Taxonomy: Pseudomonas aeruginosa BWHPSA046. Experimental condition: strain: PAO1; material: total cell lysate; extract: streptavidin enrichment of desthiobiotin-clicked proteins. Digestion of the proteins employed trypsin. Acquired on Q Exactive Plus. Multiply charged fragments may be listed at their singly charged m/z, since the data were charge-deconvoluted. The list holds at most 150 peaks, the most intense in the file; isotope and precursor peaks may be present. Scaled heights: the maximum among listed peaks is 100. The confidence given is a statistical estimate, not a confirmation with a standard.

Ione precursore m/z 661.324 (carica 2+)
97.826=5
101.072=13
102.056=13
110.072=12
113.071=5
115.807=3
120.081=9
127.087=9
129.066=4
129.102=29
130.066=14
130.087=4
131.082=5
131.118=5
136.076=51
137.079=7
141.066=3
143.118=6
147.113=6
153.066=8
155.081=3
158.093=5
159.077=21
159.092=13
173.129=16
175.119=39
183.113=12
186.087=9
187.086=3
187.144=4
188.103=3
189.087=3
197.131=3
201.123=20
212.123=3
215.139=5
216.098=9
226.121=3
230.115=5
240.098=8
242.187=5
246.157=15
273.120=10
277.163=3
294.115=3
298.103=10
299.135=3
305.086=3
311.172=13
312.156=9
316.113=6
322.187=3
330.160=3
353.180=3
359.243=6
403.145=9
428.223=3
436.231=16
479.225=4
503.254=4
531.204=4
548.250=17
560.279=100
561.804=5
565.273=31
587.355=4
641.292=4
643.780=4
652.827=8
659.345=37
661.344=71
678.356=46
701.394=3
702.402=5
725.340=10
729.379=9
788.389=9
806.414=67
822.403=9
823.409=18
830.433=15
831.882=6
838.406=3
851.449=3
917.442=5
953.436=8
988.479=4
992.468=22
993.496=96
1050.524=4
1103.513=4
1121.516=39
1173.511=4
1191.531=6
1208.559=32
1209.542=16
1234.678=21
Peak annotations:
* 175.119 = y1
* 322.187 = y2
* 436.231 = y3
* 565.273 = y4
* 678.356 = y5
* 806.414 = y6
* 1121.516 = y8
* 1208.559 = y9
* 201.123 = b2
* 158.093 = y1-17
* 548.250 = y4-17
* 1103.513 = y8-18
* 1191.531 = y9-17
* 183.113 = b2-18
* 312.156 = b3-18
* 173.129 = a2
* 403.145 = int. SEE[Carbamidomethyl]
* 531.204 = int. SEE[Carbamidomethyl]Q
* 101.072 = immonium Q
* 102.056 = immonium E
* 120.081 = immonium F
Assignment: ISEE[Carbamidomethyl]QLENFR
Posterior probability: 75%
Neutral mass: 1320.633 Da